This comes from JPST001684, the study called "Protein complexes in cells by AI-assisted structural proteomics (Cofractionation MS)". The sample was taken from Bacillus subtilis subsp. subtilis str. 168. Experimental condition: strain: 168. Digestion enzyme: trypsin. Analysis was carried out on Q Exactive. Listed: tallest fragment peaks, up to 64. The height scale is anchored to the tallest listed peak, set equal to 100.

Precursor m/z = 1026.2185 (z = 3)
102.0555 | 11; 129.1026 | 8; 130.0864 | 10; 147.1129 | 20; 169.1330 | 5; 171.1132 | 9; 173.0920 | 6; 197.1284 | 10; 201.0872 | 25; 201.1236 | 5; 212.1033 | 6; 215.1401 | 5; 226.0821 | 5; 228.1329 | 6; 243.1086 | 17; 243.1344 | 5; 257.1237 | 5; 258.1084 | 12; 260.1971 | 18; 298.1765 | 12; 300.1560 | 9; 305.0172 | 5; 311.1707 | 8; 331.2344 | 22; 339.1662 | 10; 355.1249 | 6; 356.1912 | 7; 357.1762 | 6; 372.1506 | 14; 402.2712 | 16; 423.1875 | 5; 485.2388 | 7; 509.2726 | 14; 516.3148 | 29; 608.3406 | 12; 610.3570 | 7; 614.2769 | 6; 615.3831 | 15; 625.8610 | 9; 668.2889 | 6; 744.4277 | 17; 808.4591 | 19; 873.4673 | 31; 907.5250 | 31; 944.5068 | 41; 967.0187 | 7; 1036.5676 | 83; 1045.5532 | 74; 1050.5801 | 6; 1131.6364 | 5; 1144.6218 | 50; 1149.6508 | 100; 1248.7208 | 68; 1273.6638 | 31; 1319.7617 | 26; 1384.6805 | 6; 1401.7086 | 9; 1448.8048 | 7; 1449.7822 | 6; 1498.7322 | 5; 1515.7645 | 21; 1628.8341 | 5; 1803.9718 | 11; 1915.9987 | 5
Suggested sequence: none found
Measured neutral mass: 3075.634 Da